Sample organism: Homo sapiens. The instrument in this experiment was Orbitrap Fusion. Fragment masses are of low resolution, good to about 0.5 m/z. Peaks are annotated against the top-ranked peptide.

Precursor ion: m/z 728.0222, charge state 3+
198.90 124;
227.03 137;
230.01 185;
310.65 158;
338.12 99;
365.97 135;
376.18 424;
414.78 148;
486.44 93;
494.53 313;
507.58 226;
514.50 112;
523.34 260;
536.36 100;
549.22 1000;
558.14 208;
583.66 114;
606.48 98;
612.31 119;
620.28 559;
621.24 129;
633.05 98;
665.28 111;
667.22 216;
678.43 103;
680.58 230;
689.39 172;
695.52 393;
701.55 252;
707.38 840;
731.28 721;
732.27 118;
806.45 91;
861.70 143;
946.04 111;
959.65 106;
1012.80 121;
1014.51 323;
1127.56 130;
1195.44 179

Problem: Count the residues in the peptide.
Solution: Residues: 15.

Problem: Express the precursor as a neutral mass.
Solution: (m/z − 1.00728) × 3 = 2181.045 Da.

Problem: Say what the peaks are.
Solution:
- b3+, 549.22
- y4+, 707.38
- b5-H3PO4+, 731.28
- y3+, 620.28
- y1+, 376.18
- prec-H3PO4+++, 695.52
- b8-H3PO4+, 1014.51
- y2+, 523.34
- b8-H3PO4++, 507.58
- b9-H3PO4++, 558.14
- b9-H2O+, 1195.44
- y4-H2O+ or b11-H3PO4++, 689.39
- y3++, 310.65
- y8+, 1127.56
- y3+ isotope, 621.24
- b5-H3PO4+ isotope, 732.27
- y5+, 806.45

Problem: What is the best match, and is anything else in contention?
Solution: [+229.1629]-M[+15.9949]GDVT[+79.9663]PEGTYVSPFK[+229.1629]
Match confidence: confident